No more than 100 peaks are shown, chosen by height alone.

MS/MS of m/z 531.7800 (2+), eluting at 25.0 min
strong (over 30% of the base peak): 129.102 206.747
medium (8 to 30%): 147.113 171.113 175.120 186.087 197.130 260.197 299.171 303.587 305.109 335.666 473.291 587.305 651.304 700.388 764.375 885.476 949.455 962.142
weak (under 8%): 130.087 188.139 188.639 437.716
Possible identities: {"LGQLEDM[Oxidation]IK": "99%"}
Modifications: oxidation on M7 | Matched intensity: 44% | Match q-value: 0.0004 | Source protein: Large ribosomal subunit protein uL3 (rpl3, Q8TZZ8) | Taxon: Pyrococcus furiosus | Observed mass: 1061.545 Da
Ions assigned:
m/z 147.113: y(1) +K
m/z 260.197: y(2) +I
m/z 651.304: y(5) +EDM[Oxidation]
m/z 764.375: y(6) +L
m/z 949.455: y(8) +GQ
m/z 171.113: b(2) +LG
m/z 299.171: b(3) +Q
m/z 129.102: y(1)-18
m/z 130.087: y(1)-17
m/z 587.305: y(5)-64
m/z 700.388: y(6)-64
m/z 437.716: y(7)-18(2+)

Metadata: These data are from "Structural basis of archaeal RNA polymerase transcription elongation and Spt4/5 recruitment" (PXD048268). Sampled organism(s): Pyrococcus furiosus. The sample: strain: HisOnly; material: His-tag affinity eluate from cell lysate; genotype: plasmid expressing 6xHis-tag only; treatment: pulldown bait: His-tag only (control); time: 12 hours growth; medium: half-strength SME with yeast extract, peptone, pyruvate; setting: 95 °C, anaerobic. The protease here was trypsin. Mass spectrometer used: Q Exactive HF.